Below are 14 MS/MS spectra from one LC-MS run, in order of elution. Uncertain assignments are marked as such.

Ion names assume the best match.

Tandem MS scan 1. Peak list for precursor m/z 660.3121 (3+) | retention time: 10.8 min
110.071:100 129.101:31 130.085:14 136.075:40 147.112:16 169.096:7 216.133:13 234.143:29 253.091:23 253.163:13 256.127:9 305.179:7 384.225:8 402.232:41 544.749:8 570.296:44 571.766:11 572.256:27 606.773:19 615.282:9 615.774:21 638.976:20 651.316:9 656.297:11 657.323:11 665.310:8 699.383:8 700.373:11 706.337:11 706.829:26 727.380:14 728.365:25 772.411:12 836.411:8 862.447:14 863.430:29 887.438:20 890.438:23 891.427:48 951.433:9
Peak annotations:
147.112 → y1
234.143 → y2
305.179 → y3
402.232 → y4
836.411 → y8
951.433 → y9
544.749 → y10++
570.296 → b5
657.323 → b6
728.365 → b7
891.427 → b8
572.256 → b10++
615.774 → b11++
665.310 → b12++
129.101 → y1-H2O
130.085 → y1-NH3
216.133 → y2-H2O
384.225 → y4-H2O
772.411 → y8-CH4SO
887.438 → y9-CH4SO
253.163 → b2-NH3
606.773 → b11-H2O++
656.297 → b12-H2O++
706.829 → b13-H2O++
700.373 → a7
863.430 → a8
638.976 → parent-CH4SO+++
169.096 → PA internal
253.091 → HD internal
256.127 → PAS internal
110.071 → immonium H
136.075 → immonium Y
Assignment: LRNAN[Deamidated]SAYHDSVTM[Oxidation]PASK (confidence 0.70) or LRN[Deamidated]ANSAYHDSVTM[Oxidation]PASK (confidence 0.30)
Protein: Small ribosomal subunit protein uS8 (rpsH, P49399)

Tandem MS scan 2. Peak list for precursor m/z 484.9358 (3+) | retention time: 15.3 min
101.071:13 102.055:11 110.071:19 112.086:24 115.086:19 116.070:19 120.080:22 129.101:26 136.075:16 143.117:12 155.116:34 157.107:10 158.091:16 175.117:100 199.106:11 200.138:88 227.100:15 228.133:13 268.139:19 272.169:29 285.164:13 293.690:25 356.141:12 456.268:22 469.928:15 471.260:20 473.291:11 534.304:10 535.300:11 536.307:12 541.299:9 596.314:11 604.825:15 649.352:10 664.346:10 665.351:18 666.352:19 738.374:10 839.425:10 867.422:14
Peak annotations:
175.117 → y1
473.291 → y4
293.690 → y5++
471.260 → y8++
228.133 → b2
738.374 → b6
867.422 → b7
157.107 → y1-H2O
158.091 → y1-NH3
456.268 → y4-NH3
604.825 → y10-NH3++
200.138 → a2
839.425 → a7
199.106 → PE-CO internal
227.100 → PE internal
285.164 → QR internal
356.141 → PEE internal
101.071 → immonium Q
102.055 → immonium E
112.086 → immonium R-NH3
Assignment: [Carbamidomethyl]-GLQRPEEIAARR (confidence 0.35)

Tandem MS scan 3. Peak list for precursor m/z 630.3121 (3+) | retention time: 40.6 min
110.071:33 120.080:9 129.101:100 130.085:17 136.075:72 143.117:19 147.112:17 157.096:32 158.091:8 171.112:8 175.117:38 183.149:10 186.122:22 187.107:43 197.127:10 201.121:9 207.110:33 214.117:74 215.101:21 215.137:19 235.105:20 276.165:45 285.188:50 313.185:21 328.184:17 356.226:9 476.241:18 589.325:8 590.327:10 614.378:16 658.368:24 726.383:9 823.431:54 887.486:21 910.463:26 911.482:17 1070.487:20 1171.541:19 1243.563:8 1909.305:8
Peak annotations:
175.117 → y1
276.165 → y2
476.241 → y4
589.325 → y5
726.383 → y6
823.431 → y7
910.463 → y8
1070.487 → y9
1171.541 → y10
157.096 → b2
214.117 → b3
313.185 → b4
158.091 → y1-NH3
129.101 → a2
186.122 → a3
285.188 → a4
143.117 → VA-CO internal
171.112 → VA internal
207.110 → AY-CO internal
235.105 → AY internal
110.071 → immonium H
136.075 → immonium Y
590.327 → y5 13C
Assignment: VGGVVAYATC[Carbamidomethyl]SPHLAETR as its M+1 isotope (confidence 0.99)
Elemental formula: C81H130N24O26S
Calculated mass: 1886.9309 Da
Protein: Conserved hypothetical Sun-family protein SCL6.29c (SCO1472, Q9L0Y7)
Order not fixed by the main ion series: V1-G2, V5-A8, A15-E16

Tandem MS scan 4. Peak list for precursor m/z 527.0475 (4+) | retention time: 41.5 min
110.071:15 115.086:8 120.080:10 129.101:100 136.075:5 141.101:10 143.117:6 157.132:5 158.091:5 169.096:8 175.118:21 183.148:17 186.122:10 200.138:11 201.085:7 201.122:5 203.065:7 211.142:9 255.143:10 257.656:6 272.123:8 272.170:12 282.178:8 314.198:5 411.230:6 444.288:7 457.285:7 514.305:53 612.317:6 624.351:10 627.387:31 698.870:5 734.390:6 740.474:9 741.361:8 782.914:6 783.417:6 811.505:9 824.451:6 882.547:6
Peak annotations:
175.118 → y1
272.170 → y2
457.285 → y4
514.305 → y5
257.656 → y5++
627.387 → y6
314.198 → y6++
740.474 → y7
811.505 → y8
882.547 → y9
200.138 → b2
612.317 → b13++
158.091 → y1-NH3
255.143 → y2-NH3
272.123 → AEA internal
282.178 → APL internal
Assignment: AKANGN[Deamidated]GKAPLAEAALLGGKPR (confidence 0.40) or AKAN[Deamidated]GNGKAPLAEAALLGGKPR (confidence 0.40)

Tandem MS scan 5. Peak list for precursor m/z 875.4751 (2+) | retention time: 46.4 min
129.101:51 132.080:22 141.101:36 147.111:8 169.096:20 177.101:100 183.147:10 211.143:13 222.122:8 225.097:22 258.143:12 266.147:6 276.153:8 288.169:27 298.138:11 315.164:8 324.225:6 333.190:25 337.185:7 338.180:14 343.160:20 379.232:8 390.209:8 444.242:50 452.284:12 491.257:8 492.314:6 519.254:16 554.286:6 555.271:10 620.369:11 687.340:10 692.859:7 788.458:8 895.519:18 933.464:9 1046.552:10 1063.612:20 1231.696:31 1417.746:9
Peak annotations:
147.111 → y1
276.153 → y2
444.242 → y4
895.519 → y8
1063.612 → y10
1231.696 → y12
1417.746 → y14
333.190 → b2
390.209 → b3
519.254 → b4
687.340 → b6
129.101 → y1-H2O
258.143 → y2-H2O
554.286 → y5-H2O
555.271 → y5-NH3
177.101 → a1
491.257 → a4
141.101 → PA-CO internal
169.096 → PA internal
183.147 → PL-CO internal
211.143 → PL internal
266.147 → PAP internal
298.138 → EPA internal
315.164 → KGE internal
324.225 → PLL internal
337.185 → PAPA internal
379.232 → PAPL internal
452.284 → PLLQ internal
492.314 → PAPLL internal
620.369 → PAPLLQ internal
Assignment: [Carbamidomethyl]-FKGEPAPAPLLQPAEK (confidence 0.55) or FK[Carbamidomethyl]GEPAPAPLLQPAEK (confidence 0.15)

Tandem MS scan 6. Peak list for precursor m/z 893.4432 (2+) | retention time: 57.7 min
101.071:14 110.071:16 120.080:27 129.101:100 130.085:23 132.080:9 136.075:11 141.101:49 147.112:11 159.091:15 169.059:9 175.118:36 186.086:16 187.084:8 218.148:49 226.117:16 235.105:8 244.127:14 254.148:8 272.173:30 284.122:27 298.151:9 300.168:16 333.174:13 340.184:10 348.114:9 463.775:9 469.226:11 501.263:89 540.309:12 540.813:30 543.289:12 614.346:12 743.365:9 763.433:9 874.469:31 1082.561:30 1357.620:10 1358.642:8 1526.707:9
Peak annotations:
147.112 → y1
218.148 → y2
333.174 → y3
501.263 → y5
614.346 → y6
1082.561 → y10
1357.620 → y12
743.365 → y13++
300.168 → b2
543.289 → b4
129.101 → y1-H2O
130.085 → y1-NH3
272.173 → a2
284.122 → PAD internal
340.184 → PEL internal
469.226 → PELE internal
159.091 → immonium W
Assignment: LWKDC[Carbamidomethyl]PELELPADAK as its M+1 isotope (confidence 0.99)
Elemental formula: C80H125N19O25S
Calculated mass: 1783.8815 Da
Protein: Ribosomal silencing factor RsfS (rsfS, Q9RDK9)
Order not fixed by the main ion series: L1-W2, P6-E9, P11-A12

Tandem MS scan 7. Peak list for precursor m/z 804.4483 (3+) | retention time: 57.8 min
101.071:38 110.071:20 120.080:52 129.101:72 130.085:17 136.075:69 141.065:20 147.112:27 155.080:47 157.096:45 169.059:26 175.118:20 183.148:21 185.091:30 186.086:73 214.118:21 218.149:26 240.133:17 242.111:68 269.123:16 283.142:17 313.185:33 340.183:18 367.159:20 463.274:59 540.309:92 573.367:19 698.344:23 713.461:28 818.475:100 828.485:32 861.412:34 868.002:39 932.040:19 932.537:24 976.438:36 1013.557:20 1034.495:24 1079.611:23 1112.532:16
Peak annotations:
175.118 → y1
573.367 → y5
818.475 → y15++
868.002 → y16++
932.040 → y17++
1013.557 → y18++
157.096 → b2
214.118 → b3
129.101 → a2
186.086 → GGA internal
340.183 → PIE internal
101.071 → immonium Q
136.075 → immonium Y
932.537 → y17++ 13C
Assignment: VGGATYQVPIEVKPGRAN[Deamidated]TLALR (confidence 0.80)

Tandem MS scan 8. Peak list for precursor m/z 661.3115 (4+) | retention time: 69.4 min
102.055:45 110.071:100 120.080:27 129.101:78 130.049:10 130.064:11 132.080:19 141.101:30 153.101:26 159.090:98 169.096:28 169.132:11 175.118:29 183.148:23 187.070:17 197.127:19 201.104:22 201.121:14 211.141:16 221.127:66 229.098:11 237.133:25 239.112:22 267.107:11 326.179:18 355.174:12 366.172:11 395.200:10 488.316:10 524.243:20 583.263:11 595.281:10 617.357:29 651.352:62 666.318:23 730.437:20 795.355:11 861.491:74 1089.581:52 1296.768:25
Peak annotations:
175.118 → y1
651.352 → y5
326.179 → y5++
861.491 → y7
1089.581 → y9
395.200 → b4
524.243 → b5
595.281 → b6
666.318 → b7
795.355 → b8
141.101 → PA-CO internal
169.096 → PA internal
183.148 → PL-CO internal
187.070 → GE internal
201.104 → PM-CO internal
211.141 → PL internal
229.098 → PM internal
237.133 → VH internal
239.112 → HE-CO internal
267.107 → HE internal
355.174 → PAW internal
366.172 → VHE internal
583.263 → PAWPM internal
102.055 → immonium E
110.071 → immonium H
159.090 → immonium W
Assignment: SAVHEAAEESGEPAWPMPLPEHLR as its M+2 isotope (confidence 0.90)
Elemental formula: C116H174N32O37S
Calculated mass: 2639.2438 Da
Protein: Probable cytosol aminopeptidase (pepA, Q9S2Q7)
Order not fixed by the main ion series: S1-H4, E9-W15, P16-M17, P18-L19, P20-L23

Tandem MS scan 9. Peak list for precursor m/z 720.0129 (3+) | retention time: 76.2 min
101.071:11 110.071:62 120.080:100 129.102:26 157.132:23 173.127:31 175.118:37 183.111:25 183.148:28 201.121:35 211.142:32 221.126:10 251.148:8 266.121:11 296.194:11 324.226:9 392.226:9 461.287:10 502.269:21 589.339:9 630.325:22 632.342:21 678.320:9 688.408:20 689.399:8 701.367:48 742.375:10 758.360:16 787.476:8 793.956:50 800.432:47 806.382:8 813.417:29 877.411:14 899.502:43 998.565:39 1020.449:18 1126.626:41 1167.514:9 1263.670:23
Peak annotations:
175.118 → y1
678.320 → y5
806.382 → y6
877.411 → y7
1020.449 → b9
1167.514 → b10
742.375 → y6-CH4SO
813.417 → y7-CH4SO
101.071 → immonium Q
120.080 → immonium F
Assignment: KGQDFTLDDFLAQM[Oxidation]EQVR as its M+1 isotope (confidence 0.90)
Elemental formula: C93H145N25O32S
Calculated mass: 2156.0208 Da
Protein: Signal recognition particle protein (ffh, O69874)
Order not fixed by the main ion series: K1-D9, M14-V17

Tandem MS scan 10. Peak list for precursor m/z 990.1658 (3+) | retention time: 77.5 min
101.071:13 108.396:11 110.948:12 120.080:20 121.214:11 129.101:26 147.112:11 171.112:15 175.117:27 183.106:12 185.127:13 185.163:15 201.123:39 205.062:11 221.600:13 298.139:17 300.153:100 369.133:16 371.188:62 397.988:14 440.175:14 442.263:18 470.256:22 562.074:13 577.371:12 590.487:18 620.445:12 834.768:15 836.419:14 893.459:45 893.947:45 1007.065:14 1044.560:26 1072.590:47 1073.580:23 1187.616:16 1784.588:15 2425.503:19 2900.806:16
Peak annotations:
147.112 → y1
1072.590 → y10
1187.616 → y11
300.153 → b3
371.188 → b4
470.256 → b5
129.101 → y1-H2O
442.263 → a5
298.139 → PEA internal
101.071 → immonium Q
Assignment: ADIAVLEEQAAAPSLWDDPEAAQKITSK as its M+1 isotope (confidence 0.90)
Elemental formula: C130H207N33O46
Calculated mass: 2966.4873 Da
Protein: Peptide chain release factor 2 (prfB, Q53915)
Order not fixed by the main ion series: A1-I3, L6-D17, P19-S27

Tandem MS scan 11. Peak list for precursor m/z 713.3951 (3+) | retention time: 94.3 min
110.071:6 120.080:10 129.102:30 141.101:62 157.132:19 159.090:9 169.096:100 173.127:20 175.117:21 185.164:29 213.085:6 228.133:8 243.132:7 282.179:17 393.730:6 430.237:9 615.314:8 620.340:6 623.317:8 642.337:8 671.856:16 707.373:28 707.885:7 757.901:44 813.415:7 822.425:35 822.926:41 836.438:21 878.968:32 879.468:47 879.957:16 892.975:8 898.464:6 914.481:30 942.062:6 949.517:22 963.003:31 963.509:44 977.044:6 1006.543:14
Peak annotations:
175.117 → y1
430.237 → y4
393.730 → y7++
615.314 → y11++
671.856 → y12++
707.373 → y13++
757.901 → y14++
822.425 → y15++
878.968 → y16++
914.481 → y17++
963.003 → y18++
642.337 → y18+++
898.464 → y8-NH3
813.415 → y15-H2O++
185.164 → a2
282.179 → PAI internal
159.090 → immonium W
822.926 → y15++ 13C
879.468 → y16++ 13C
963.509 → y18++ 13C
Assignment: LVPAIETALAGWETRVPTGR as its M+1 isotope (confidence 0.99)
Elemental formula: C96H157N27O28
Calculated mass: 2136.1691 Da
Protein: GTPase Der (der, Q9EWW8)
Order not fixed by the main ion series: L1-V2, A10-E13, T14-V16, P17-G19

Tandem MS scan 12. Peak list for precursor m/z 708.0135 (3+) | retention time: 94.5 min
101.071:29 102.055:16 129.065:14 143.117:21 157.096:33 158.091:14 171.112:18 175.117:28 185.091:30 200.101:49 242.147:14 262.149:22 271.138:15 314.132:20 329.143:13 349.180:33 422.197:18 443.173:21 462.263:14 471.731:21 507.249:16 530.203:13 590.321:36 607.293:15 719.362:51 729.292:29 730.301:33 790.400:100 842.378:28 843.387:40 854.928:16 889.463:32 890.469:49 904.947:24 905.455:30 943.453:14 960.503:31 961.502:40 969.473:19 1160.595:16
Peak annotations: no ion series assigned
Assignment: not identified

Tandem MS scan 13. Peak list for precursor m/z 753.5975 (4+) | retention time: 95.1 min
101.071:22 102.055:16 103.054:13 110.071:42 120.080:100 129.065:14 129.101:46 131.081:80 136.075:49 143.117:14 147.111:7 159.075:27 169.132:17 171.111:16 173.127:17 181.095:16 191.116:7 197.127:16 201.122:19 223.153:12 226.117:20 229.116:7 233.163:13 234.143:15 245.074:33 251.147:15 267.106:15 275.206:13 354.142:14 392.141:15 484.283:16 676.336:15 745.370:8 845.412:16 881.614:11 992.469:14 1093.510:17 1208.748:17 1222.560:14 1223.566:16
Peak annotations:
147.111 → y1
234.143 → y2
484.283 → y4
845.412 → y7
992.469 → y8
1222.560 → y10
159.075 → b2
129.101 → y1-H2O
131.081 → a2
392.141 → DEF internal
101.071 → immonium Q
102.055 → immonium E
110.071 → immonium H
120.080 → immonium F
1223.566 → y10 13C
Assignment: SALTEHSSQGGDIDEFIETFTMEHISK as its M+2 isotope (confidence 0.90)
Elemental formula: C129H197N33O48S
Calculated mass: 3008.3709 Da
Protein: Isoprenyl transferase 2 (uppS2, Q9XA06)
Order not fixed by the main ion series: S1-A2, L3-I17, E18-T19, T21-E23, H24-I25

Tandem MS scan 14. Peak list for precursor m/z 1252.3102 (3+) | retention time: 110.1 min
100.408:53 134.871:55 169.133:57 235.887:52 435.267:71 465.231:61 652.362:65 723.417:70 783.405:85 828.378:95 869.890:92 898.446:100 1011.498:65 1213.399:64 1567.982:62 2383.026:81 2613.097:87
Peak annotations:
435.267 → y3
783.405 → y6
898.446 → y7
828.378 → b7
869.890 → b15++
Assignment: GRDEIQEPQINEDDVLIPVAGILDILDNYAFIR as its M+1 isotope (confidence 0.60)

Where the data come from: Sampled organism(s): Streptomyces coelicolor A3(2). The sample: strain: A3(2); material: 70S ribosome fraction; genotype: wblC deletion mutant; treatment: tetracycline; dose: 0.25 µg/ml; time: 2 h. Proteolytic enzyme: trypsin. The instrument in this experiment was Q Exactive; ions were fragmented by HCD.